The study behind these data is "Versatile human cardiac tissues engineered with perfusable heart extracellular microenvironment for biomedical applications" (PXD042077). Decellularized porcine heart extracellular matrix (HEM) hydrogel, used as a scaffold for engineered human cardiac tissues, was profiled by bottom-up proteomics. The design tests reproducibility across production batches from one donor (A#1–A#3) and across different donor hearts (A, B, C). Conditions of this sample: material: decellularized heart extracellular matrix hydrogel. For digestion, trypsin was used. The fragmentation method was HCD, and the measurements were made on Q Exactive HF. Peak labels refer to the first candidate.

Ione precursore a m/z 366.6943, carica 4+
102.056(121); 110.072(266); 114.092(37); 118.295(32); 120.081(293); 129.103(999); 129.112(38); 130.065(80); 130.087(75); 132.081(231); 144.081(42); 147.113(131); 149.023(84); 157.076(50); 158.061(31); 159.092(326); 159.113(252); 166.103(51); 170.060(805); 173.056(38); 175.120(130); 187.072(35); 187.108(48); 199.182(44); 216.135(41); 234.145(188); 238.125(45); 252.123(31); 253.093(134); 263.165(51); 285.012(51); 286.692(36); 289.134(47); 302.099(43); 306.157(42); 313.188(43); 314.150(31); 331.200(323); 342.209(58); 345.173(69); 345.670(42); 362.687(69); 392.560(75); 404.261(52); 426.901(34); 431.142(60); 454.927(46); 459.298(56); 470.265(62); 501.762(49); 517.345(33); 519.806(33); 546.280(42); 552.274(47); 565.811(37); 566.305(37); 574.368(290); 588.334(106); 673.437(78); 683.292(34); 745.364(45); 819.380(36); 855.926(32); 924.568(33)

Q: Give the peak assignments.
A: [(147.113, "y1"), (234.145, "y2"), (331.200, "y3"), (166.103, "y3(2+)"), (459.298, "y4"), (286.692, "y5(2+)"), (501.762, "y9(2+)"), (565.811, "y10(2+)"), (129.103, "y1-H2O"), (130.087, "y1-NH3"), (216.135, "y2-H2O"), (313.188, "y3-H2O"), (342.209, "y6-H2O(2+)"), (306.157, "a2"), (302.099, "int(DGE)"), (431.142, "int(DGEE)"), (102.056, "E immonium"), (120.081, "F immonium"), (159.092, "W immonium")]

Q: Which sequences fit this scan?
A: WFKDGEEIKPSK
Certainty: 0.99
Close rivals: none